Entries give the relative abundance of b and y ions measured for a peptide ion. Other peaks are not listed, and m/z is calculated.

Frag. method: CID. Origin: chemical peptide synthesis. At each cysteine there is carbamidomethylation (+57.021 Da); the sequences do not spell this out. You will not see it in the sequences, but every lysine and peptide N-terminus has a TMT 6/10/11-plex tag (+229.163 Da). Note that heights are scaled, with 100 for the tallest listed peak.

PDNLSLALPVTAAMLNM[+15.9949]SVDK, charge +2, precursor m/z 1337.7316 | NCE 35
[
{376.276, 4} y1
{442.250, 16} b2
{491.303, 4} y2
{556.293, 7} b3
{669.377, 12} b4
{677.403, 5} y4
{756.409, 18} b5
{824.439, 4} y5
{869.493, 29} b6
{938.481, 5} y6
{940.530, 79} b7
{1051.566, 5} y7
{1053.614, 100} b8
{1150.667, 4} b9
{1182.606, 7} y8
{1249.735, 12} b10
{1253.643, 9} y9
{1324.680, 2} y10
{1350.783, 4} b11
{1421.820, 4} b12
{1425.728, 9} y11
{1492.857, 7} b13
{1621.849, 52} y13
{1623.898, 12} b14
{1734.933, 12} y14
{1736.982, 7} b15
{1805.970, 9} y15
{1851.025, 4} b16
{1919.054, 2} y16
]

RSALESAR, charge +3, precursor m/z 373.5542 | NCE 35
[
{175.119, 69} y1
{193.639, 25} b1²⁺
{231.619, 3} y4²⁺
{237.155, 16} b2²⁺
{246.156, 12} y2
{272.674, 19} b3²⁺
{288.161, 9} y5²⁺
{323.680, 6} y6²⁺
{329.216, 28} b4²⁺
{333.188, 91} y3
{367.196, 100} y7²⁺
{386.271, 3} b1
{393.737, 50} b5²⁺
{437.253, 91} b6²⁺
{462.231, 78} y4
{472.772, 81} b7²⁺
{473.303, 25} b2
{544.340, 3} b3
{575.315, 25} y5
{646.352, 16} y6
{733.384, 6} y7
]

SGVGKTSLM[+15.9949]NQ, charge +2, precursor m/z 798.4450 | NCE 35
[
{261.119, 2} y2
{317.202, 7} b1
{374.224, 9} b2
{408.155, 4} y3
{444.289, 7} b5²⁺
{473.292, 13} b3
{494.813, 10} b6²⁺
{521.239, 4} y4
{530.314, 5} b4
{533.792, 2} y7²⁺
{538.329, 18} b7²⁺
{562.303, 3} y8²⁺
{594.871, 36} b8²⁺
{608.271, 2} y5
{611.837, 3} y9²⁺
{640.348, 2} y10²⁺
{668.389, 43} b9²⁺
{709.319, 9} y6
{725.410, 100} b10²⁺
{887.571, 11} b5
{988.619, 12} b6
{1066.576, 8} y7
{1075.651, 8} b7
{1123.598, 16} y8
{1188.735, 10} b8
{1222.666, 2} y9
{1279.688, 4} y10
{1335.771, 6} b9
{1449.814, 3} b10
]